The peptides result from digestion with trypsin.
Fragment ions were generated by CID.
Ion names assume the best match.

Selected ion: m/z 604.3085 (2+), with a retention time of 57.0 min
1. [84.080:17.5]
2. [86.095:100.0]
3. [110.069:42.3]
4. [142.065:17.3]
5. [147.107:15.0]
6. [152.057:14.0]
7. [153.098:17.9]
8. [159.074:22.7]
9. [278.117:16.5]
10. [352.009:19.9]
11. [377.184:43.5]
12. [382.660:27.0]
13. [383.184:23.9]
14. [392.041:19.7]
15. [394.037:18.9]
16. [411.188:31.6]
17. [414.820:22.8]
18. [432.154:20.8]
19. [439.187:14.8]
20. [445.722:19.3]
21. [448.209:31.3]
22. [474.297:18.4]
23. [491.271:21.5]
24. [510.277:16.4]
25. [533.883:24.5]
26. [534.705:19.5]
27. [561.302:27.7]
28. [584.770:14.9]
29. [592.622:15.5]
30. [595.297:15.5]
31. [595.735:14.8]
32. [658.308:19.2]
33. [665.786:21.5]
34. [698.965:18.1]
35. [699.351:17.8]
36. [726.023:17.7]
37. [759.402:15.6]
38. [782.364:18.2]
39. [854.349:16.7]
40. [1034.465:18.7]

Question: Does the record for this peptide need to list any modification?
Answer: Yes. What should be reported: cyclisation to pyroglutamate on the N-terminus.

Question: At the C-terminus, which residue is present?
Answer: Arginine, symbol R.

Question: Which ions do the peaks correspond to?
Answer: y3 +SDR at 377.18; y4 +A at 448.21; y5 +L at 561.30; y9++ at 491.27; b4 at 411.19; prec-H2O++ at 595.30; Imm-L/I at 86.10; Imm-H at 110.07

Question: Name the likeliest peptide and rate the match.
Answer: (pyro)-QDALVHLASDR
Confidence: 0.98

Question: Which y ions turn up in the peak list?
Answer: y3, y4, y5 and y9.

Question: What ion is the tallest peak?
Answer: m/z 86.095: Imm-L/I, the immonium ion of leucine or isoleucine.